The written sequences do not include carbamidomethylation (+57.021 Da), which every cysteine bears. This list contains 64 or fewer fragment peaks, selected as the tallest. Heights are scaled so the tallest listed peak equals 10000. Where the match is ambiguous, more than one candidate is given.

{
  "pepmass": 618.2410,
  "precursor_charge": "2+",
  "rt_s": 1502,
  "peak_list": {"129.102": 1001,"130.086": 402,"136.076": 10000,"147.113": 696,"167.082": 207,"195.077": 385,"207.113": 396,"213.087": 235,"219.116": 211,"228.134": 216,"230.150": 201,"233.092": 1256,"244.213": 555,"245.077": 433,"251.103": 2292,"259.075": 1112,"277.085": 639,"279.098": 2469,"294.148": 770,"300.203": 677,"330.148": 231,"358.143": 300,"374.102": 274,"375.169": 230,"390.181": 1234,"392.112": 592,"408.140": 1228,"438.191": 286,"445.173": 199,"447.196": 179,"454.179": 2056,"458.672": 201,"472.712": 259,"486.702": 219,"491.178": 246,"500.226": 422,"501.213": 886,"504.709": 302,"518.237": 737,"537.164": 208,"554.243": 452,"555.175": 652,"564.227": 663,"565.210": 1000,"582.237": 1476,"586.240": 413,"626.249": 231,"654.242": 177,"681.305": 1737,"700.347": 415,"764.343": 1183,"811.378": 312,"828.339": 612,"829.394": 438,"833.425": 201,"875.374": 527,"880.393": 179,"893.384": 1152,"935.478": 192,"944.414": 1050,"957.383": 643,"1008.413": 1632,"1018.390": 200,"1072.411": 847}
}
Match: YDEM(ox)VQCM(ox)K
Confidence: 0.99
Competing matches: nothing close
Mods: oxidation on M4 and oxidation on M8 | Chemical formula: C49H78N12O19S3 | Calculated monoisotopic mass: 1234.4668 Da | Mass error: +0.5 ppm | Bonds covered: 8 of 8 | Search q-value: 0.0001 | From protein: 14-3-3 protein 1 (EHI_025360, P42648) | Residues: 20-28
Peak identities:
129.102 y1-H2O
130.086 y1-NH3
136.076 immonium Y
147.113 y1
228.134 int. VQ
230.150 y2-CH4SO
245.077 int. DE
251.103 a2
259.075 int. EM(ox)-H2O
277.085 int. EM(ox)
279.098 b2
294.148 y2
374.102 int. DEM(ox)-H2O
375.169 int. M(ox)VQ
390.181 y3-CH4SO
392.112 int. DEM(ox)
408.140 b3
454.179 y3
491.178 b4-CH4SO
518.237 y4-CH4SO
537.164 b4-H2O
555.175 b4
564.227 y4-H2O
565.210 y4-NH3
582.237 y4
586.240 prec-CH4SO²⁺
626.249 a5
654.242 b5
681.305 y5
764.343 y6-CH4SO
828.339 y6
893.384 y7-CH4SO
957.383 y7
1008.413 y8-CH4SO
1072.411 y8

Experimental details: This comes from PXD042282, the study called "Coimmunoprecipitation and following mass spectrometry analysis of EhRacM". The biological source of the sample is Entamoeba histolytica HM-1:IMSS. Conditions of this sample: strain: HM-1:IMSS; material: trophozoites; genotype: empty vector (pEhEx-HA mock); treatment: DSP crosslinking; medium: BIS medium; extract: anti-HA co-immunoprecipitation eluate. The enzyme used for digestion was trypsin. The data come from Orbitrap Fusion Lumos.